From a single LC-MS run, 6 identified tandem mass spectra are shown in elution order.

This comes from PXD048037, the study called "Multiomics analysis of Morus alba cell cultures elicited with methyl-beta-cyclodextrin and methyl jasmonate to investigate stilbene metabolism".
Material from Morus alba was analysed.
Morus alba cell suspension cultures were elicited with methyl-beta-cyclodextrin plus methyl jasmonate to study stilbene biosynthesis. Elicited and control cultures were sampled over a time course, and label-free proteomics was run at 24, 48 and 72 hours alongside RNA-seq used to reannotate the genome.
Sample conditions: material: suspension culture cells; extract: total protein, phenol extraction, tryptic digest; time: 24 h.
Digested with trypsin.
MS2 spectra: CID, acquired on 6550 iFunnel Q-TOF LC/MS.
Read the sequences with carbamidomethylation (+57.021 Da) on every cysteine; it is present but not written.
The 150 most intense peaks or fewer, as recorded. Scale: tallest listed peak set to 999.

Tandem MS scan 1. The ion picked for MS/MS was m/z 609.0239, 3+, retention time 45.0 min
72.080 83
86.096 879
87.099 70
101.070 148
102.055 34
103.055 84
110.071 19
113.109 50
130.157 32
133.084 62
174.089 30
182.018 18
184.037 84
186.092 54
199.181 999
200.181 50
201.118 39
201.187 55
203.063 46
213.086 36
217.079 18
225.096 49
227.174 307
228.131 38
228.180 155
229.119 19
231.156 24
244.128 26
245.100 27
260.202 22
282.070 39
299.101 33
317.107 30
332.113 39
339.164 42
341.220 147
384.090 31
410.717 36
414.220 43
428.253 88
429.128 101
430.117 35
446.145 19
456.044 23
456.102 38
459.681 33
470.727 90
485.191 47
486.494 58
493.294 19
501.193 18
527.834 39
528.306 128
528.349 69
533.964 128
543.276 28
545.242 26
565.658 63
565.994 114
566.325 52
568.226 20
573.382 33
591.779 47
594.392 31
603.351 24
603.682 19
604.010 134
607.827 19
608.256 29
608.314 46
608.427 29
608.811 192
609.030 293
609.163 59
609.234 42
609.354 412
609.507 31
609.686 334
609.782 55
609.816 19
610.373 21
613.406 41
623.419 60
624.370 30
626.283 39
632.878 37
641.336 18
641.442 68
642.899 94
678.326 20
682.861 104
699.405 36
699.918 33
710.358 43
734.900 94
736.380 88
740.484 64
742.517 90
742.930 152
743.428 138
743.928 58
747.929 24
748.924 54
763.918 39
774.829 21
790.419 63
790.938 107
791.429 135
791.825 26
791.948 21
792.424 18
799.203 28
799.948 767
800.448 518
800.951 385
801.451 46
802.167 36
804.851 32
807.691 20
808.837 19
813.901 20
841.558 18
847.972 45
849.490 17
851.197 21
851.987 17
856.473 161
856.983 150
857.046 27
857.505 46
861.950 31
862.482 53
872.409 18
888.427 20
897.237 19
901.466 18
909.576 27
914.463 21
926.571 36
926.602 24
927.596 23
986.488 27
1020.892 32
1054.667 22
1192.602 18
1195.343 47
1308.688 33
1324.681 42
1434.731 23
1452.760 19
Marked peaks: Imm-V (72.080); Imm-L/I (86.096); Imm-L/I+i (87.099); Imm-Q (101.070); Imm-E (102.055); a2 (199.181); SD internal (203.063); b2 (227.174); IN internal (228.131); EV internal (229.119); NSD internal (317.107); b3 (341.220); b4 (428.253); y9²⁺ (527.834); b5 (543.276); prec-NH3³⁺ (603.351); prec-NH3³⁺+i (603.682); y11-H2O²⁺ (632.878); y5 (641.442); y12²⁺ (699.405); y13²⁺ (742.930); y13²⁺+i (743.428); y13²⁺+2i (743.928); y14-H2O²⁺ (790.938); y14-NH3²⁺ (791.429); y14²⁺ (799.948); y14²⁺+i (800.448); y14²⁺+2i (800.951); y14²⁺+3i (801.451); y15-NH3²⁺ (847.972); y15²⁺ (856.473); y15²⁺+i (856.983); y8-NH3 (909.576); y8 (926.602); b9 (986.488); y9 (1054.667)
ID: IINSDEVQSVVRPIKK
ID confidence: confident
Modified residues: none
Formula: C80H141N23O25
Precursor mass error: +1.6 ppm
Matched intensity: 50%
Bonds covered: 9 of 15
Precursor neutral mass: 1824.050 Da

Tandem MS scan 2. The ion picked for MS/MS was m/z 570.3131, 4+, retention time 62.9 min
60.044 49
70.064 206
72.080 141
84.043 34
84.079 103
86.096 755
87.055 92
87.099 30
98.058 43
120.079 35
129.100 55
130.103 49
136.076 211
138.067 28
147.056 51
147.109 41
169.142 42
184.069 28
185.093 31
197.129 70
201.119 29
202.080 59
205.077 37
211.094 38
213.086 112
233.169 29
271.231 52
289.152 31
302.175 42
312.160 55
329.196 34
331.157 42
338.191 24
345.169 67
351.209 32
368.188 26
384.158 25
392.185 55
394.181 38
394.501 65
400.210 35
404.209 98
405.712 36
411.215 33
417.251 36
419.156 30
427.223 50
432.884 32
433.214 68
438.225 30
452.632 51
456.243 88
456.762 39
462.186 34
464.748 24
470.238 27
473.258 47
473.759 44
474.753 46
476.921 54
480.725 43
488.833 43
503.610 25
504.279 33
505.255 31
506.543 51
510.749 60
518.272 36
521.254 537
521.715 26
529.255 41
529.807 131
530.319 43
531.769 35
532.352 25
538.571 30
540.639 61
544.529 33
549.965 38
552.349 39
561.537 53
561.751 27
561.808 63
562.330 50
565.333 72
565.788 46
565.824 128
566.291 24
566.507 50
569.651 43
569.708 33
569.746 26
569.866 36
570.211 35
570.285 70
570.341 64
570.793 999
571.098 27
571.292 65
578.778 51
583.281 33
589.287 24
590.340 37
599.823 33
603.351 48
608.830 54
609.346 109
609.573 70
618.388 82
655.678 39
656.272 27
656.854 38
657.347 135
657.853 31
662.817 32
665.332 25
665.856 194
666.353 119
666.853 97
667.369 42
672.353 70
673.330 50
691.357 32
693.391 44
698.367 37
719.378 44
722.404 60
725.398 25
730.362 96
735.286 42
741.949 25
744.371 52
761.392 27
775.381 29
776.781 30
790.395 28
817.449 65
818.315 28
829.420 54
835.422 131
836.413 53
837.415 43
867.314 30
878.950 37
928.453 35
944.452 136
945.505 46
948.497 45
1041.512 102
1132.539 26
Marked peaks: a1 (60.044); Imm-V (72.080); Imm-Q-NH3 (84.043); Imm-K-NH3 (84.079); Imm-L/I (86.096); Imm-N (87.055); Imm-L/I+i (87.099); y1-H2O (129.100); Imm-Y (136.076); y1 (147.109); SGG-H2O internal (184.069); SGG internal (202.080); y6²⁺ (302.175); y4 (417.251); b4-NH3 (427.223); IQVD internal (456.243); y9-NH3²⁺ (464.748); y9²⁺ (473.258); y9²⁺+i (473.759); b8²⁺ (474.753); y5 (504.279); y10²⁺ (529.807); b9²⁺ (531.769); y12-H2O²⁺ (599.823); y6 (603.351); y12²⁺ (608.830); y13-H2O²⁺ (656.854); y13-NH3²⁺ (657.347); y13-NH3²⁺+i (657.853); y13²⁺ (665.856); y13²⁺+i (666.353); y13²⁺+2i (666.853); b6 (672.353); y14²⁺ (722.404); y8 (817.449); b15-H2O²⁺ (829.420); b7 (835.422); b16-H2O²⁺ (878.950); y9 (945.505); b8 (948.497); b10-NH3 (1132.539)
ID: SDLKDLYINSAIQVDVSGGRK
ID confidence: fairly confident
Modified residues: none
Formula: C98H164N28O34
Precursor mass error: +11.8 ppm
Matched intensity: 35%
Bonds covered: 11 of 20
Precursor neutral mass: 2277.223 Da

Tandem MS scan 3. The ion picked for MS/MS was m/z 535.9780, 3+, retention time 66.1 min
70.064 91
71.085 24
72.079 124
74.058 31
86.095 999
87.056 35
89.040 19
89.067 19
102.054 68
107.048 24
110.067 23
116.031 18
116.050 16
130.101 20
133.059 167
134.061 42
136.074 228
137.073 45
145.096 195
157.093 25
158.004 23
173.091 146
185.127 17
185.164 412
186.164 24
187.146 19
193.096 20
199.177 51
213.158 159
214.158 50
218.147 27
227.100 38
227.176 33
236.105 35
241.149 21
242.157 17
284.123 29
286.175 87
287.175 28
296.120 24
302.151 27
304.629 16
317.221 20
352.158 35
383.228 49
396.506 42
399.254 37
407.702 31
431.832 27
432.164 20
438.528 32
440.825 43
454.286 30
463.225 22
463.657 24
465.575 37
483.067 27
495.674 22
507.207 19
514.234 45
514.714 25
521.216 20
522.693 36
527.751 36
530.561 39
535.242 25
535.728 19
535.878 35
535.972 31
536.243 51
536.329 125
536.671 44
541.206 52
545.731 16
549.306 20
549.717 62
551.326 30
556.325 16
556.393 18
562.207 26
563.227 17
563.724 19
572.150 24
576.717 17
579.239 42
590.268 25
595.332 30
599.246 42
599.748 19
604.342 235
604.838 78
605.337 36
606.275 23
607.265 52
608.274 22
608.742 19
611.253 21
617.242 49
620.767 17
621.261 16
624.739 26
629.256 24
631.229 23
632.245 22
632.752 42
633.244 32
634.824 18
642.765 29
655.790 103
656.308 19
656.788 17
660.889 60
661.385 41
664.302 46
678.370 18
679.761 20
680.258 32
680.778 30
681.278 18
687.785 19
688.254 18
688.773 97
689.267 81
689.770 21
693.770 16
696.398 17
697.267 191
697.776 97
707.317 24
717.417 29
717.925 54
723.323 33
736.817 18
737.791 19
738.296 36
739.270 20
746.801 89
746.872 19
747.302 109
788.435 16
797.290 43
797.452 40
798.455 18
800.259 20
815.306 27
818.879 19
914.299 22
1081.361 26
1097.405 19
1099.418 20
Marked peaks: Imm-P (70.064); Imm-V (72.079); Imm-L/I (86.095); Imm-E (102.054); a2 (145.096); b2 (173.091); y2 (218.147); b3 (286.175); b3+i (287.175); y3 (317.221); b4 (399.254); prec³⁺ (535.972); y11-H2O²⁺ (595.332); y11²⁺ (604.342); y12²⁺ (660.889); y12²⁺+i (661.385); b7-H2O (678.370); b7 (696.398); y13²⁺ (717.417); y7 (797.452); y7+i (798.455)
ID: TAIIPEAITLEHVAK
ID confidence: fairly confident
Modified residues: none
Formula: C73H124N18O22
Precursor mass error: -1.0 ppm
Matched intensity: 31%
Bonds covered: 7 of 14
Precursor neutral mass: 1604.912 Da

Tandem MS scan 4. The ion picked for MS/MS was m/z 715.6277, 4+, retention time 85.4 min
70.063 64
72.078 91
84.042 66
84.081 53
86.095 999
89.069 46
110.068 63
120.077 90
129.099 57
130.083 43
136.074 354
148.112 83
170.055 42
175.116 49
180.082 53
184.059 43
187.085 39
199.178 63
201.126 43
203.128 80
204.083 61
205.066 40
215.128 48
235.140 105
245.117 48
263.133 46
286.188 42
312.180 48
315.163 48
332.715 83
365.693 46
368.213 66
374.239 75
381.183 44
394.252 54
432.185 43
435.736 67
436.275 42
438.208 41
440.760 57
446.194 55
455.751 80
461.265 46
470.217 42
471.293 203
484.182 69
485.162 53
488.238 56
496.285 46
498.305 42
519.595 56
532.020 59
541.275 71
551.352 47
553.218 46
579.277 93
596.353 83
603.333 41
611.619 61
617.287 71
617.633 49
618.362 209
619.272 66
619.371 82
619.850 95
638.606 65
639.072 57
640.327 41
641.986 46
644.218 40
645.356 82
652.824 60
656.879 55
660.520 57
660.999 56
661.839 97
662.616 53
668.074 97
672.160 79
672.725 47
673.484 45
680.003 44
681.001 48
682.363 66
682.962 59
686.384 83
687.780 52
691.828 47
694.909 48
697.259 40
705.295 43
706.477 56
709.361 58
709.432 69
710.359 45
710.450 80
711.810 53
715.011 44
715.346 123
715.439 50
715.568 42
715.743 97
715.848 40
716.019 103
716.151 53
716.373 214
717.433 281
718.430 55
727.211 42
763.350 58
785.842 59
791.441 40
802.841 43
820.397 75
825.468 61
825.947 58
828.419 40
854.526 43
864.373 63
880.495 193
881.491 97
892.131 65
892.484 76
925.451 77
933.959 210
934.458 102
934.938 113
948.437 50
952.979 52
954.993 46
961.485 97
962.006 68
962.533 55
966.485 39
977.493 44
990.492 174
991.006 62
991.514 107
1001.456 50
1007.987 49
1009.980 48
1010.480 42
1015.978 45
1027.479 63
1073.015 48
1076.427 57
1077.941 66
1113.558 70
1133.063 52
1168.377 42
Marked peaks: Imm-P (70.063); Imm-V (72.078); Imm-K-NH3 (84.081); Imm-L/I (86.095); Imm-Y (136.074); b3-H2O (368.213); y3 (374.239); y4 (471.293); b5 (596.353); y5 (618.362); y5+i (619.371); b11-H2O²⁺ (640.327); y12-NH3²⁺ (709.361); b6 (709.432); y6 (717.433); b14²⁺ (828.419); y7 (880.495); y7+i (881.491); b16-NH3²⁺ (925.451); b16²⁺ (933.959); b16²⁺+i (934.458); y16-NH3²⁺ (952.979); y16²⁺ (961.485); b17²⁺ (990.492); y17-NH3²⁺ (1009.980); y17-NH3²⁺+i (1010.480)
ID: WKAPLIDNPDFKDDPNLYVFPNLK
ID confidence: fairly confident
Modified residues: none
Formula: C136H199N31O37
Precursor mass error: +6.1 ppm
Matched intensity: 34%
Bonds covered: 10 of 23
Precursor neutral mass: 2858.482 Da

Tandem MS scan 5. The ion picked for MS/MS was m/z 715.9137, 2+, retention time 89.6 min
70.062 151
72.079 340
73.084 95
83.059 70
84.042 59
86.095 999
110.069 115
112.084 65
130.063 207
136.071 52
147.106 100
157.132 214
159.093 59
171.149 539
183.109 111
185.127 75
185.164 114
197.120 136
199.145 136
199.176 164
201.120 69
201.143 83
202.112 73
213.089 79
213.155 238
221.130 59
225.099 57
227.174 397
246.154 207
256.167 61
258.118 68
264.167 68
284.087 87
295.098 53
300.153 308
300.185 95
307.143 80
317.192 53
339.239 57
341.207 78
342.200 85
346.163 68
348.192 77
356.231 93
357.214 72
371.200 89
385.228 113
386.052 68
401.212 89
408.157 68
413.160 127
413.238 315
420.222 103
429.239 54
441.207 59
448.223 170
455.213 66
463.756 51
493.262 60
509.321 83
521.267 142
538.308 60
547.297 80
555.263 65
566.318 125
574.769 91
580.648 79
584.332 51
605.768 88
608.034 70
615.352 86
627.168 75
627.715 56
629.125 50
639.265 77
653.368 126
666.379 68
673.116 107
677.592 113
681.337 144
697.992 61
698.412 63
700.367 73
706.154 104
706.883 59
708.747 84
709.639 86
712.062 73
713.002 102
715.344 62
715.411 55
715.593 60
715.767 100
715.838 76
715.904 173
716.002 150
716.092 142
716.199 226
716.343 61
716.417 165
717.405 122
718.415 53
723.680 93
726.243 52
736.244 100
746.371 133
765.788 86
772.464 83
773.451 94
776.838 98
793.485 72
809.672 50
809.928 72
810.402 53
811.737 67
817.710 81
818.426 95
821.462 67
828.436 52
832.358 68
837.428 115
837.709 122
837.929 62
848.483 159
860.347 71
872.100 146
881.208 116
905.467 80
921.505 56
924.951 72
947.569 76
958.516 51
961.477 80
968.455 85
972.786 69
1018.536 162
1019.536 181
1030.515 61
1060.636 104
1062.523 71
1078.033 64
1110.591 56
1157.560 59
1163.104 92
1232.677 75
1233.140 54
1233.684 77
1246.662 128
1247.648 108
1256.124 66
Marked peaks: Imm-V (72.079); Imm-L/I (86.095); a2 (171.149); b2 (199.145); b3 (256.167); y2 (307.143); y3 (420.222); y4 (521.267); y12²⁺ (666.379); y7 (848.483); y8 (947.569); y9 (1060.636); y11 (1232.677); y11+i (1233.684)
ID: VVGDLVTLLTLCK
ID confidence: fairly confident
Modified residues: only the fixed ones
Formula: C64H115N15O19S
Precursor mass error: -6.0 ppm
Matched intensity: 18%
Bonds covered: 9 of 12
Precursor neutral mass: 1429.813 Da

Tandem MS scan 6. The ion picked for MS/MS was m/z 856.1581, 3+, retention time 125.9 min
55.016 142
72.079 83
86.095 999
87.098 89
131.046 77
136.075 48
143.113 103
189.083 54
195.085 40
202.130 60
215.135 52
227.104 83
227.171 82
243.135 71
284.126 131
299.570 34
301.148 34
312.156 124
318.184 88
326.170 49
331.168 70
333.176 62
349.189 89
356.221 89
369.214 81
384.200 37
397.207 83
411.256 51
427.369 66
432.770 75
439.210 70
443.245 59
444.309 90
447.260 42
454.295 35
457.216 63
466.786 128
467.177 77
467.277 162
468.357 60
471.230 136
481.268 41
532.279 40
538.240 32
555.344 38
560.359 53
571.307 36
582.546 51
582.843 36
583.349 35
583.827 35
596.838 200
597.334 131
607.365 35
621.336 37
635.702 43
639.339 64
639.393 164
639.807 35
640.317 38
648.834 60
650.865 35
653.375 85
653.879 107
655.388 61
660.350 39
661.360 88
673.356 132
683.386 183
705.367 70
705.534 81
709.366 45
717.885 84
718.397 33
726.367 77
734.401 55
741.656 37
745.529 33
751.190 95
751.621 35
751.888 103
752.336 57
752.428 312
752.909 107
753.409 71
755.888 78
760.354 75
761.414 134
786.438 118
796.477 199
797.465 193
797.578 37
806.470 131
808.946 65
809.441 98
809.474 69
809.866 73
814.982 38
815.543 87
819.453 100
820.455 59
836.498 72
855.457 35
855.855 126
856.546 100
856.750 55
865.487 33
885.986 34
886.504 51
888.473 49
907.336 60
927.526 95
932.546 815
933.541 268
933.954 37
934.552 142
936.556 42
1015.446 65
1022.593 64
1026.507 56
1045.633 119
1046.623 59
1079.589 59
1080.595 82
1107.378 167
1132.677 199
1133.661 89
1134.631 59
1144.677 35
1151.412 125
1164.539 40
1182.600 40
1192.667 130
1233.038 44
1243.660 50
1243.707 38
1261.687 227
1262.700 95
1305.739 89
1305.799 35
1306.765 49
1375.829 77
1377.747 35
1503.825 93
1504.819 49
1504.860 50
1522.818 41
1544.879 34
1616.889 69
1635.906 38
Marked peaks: Imm-V (72.079); Imm-L/I (86.095); Imm-L/I+i (87.098); Imm-Y (136.075); HG internal (195.085); IE internal (243.135); PEV internal (326.170); LPEG internal (397.207); b4-H2O (439.210); LIES internal (443.245); y4 (444.309); b8²⁺ (447.260); b4 (457.216); b11²⁺ (596.838); b12²⁺ (653.375); b12²⁺+i (653.879); a6 (655.388); PEVYAL internal (673.356); b6 (683.386); b14-H2O²⁺ (752.428); b14²⁺ (761.414); b7 (796.477); b15-H2O²⁺ (808.946); b15-H2O²⁺+i (809.441); y16²⁺ (885.986); y8 (932.546); y9 (1045.633); y19-H2O²⁺ (1046.623); b10 (1079.589); y10 (1132.677); y21²⁺ (1133.661); b11 (1192.667); y11-H2O (1243.707); y11 (1261.687); y11+i (1262.700); b12 (1305.739); b14-H2O (1503.825); b14-H2O+i (1504.819); y14 (1544.879); b15-H2O (1616.889)
ID: YHGVILLPEGLIESIPEVYALLK
ID confidence: confident
Modified residues: none
Formula: C123H196N26O33
Precursor mass error: +2.6 ppm
Matched intensity: 42%
Bonds covered: 13 of 22
Precursor neutral mass: 2565.452 Da